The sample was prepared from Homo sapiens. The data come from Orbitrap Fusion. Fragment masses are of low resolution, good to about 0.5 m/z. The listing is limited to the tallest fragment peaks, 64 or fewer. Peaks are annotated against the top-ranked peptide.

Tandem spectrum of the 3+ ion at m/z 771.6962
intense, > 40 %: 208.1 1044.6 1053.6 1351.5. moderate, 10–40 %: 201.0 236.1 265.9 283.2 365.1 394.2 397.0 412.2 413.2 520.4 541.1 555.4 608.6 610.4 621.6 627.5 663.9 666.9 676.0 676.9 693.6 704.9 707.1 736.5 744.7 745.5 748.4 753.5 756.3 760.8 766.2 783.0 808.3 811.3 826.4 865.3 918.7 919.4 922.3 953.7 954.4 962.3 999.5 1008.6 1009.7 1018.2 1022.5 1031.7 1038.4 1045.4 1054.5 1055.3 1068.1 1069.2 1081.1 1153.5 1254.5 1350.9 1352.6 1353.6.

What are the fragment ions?
y19 2+ = 1053.6; b2 = 208.1; y19-H2O 2+ = 1044.6; y11 = 1351.5; y18 2+ = 1018.2; y11 isotope = 1352.6; y17 2+ = 953.7; y10 = 1254.5; y7-H2O = 919.4; b10 = 962.3; y6 = 808.3; y8 = 1038.4; b15 2+ = 753.5; y3 = 412.2; y2 = 283.2; y9 = 1153.5; y4 = 541.1; y3-H2O = 394.2

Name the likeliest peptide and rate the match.
AK(+8)AEASSGDHPTDTEMK(+8)EEQK(+8)
ID confidence: 0.99